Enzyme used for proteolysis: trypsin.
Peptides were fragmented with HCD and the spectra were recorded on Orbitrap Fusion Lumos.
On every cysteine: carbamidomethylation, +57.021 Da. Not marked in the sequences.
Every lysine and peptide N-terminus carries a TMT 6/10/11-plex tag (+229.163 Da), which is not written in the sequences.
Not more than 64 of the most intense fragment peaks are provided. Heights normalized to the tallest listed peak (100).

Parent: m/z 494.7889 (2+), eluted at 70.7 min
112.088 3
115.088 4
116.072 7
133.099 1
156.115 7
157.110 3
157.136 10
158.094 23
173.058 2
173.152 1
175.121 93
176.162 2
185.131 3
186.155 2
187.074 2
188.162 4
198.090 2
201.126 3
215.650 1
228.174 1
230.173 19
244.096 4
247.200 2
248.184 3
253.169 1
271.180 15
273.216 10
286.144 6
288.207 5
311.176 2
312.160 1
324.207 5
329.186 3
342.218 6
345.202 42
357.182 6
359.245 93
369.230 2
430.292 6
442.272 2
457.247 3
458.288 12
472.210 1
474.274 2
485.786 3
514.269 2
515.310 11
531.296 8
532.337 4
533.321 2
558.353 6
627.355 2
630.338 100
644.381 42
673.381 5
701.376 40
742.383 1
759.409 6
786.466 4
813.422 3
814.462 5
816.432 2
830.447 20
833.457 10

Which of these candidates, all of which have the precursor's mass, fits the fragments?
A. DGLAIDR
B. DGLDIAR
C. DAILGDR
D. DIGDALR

DIGDALR (D).

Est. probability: 99%
Assignments: 630.338 is b4, 175.121 is y1, 359.245 is y3, 345.202 is b1, 644.381 is y6, 701.376 is b5, 158.094 is y1-NH3, 230.173 is tag ion, 271.180 is y2-NH3, 458.288 is b2, 515.310 is b3, 157.136 is AL-CO internal, 531.296 is y5, 286.144 is IGD internal, 430.292 is a2, 342.218 is y3-NH3, 357.182 is IGDA internal, 288.207 is y2, 814.462 is b6, 673.381 is a5, 786.466 is a6, 244.096 is GDA internal, 185.131 is AL internal, 112.088 is R-NH3 immonium, 457.247 is y4-NH3, 485.786 is parent-H2O(2+), 157.110 is y1-H2O, 474.274 is y4, 514.269 is y5-NH3, 187.074 is DA internal, 627.355 is y6-NH3, 173.058 is GD internal